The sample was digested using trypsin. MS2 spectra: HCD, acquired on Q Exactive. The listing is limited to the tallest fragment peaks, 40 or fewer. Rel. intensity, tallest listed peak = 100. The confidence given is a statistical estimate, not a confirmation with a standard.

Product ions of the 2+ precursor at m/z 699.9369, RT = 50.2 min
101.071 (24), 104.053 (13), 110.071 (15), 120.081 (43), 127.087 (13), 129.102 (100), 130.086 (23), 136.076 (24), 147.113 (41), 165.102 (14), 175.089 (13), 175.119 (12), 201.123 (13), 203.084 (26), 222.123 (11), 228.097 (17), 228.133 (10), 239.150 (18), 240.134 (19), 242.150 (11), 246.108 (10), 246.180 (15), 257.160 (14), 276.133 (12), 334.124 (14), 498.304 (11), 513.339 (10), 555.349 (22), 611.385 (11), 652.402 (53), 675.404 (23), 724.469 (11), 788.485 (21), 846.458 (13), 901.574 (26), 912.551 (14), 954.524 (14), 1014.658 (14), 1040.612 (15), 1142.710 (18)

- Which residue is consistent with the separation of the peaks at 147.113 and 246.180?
  The gap amounts to 99.067; the matching residue is valine (V) at residue mass 99.068.

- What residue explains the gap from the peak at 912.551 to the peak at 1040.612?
  The interval measures 128.061 and matches glutamine (Q), residue mass 128.059.

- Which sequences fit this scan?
  KQQILLSTQLVK
Confidence in the match: secure

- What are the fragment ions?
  {"imm. Q": 101.071, "y1-H2O+": 129.102, "y1-NH3+": 130.086, "y1+": 147.113, "b2-H2O+": 239.150, "b2-NH3+": 240.134, "y2+": 246.180, "b2+": 257.160, "b4+": 498.304, "b5+": 611.385, "y6+": 675.404, "b6+": 724.469, "y7+": 788.485, "y8+": 901.574, "b8+": 912.551, "y9+": 1014.658, "b9+": 1040.612, "y10+": 1142.710}

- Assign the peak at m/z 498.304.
  At m/z 498.304: b4+, corresponding to the first 4 residues (KQQI), charge 1+.

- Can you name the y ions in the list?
  y1, y2, y6, y7, y8, y9 and y10.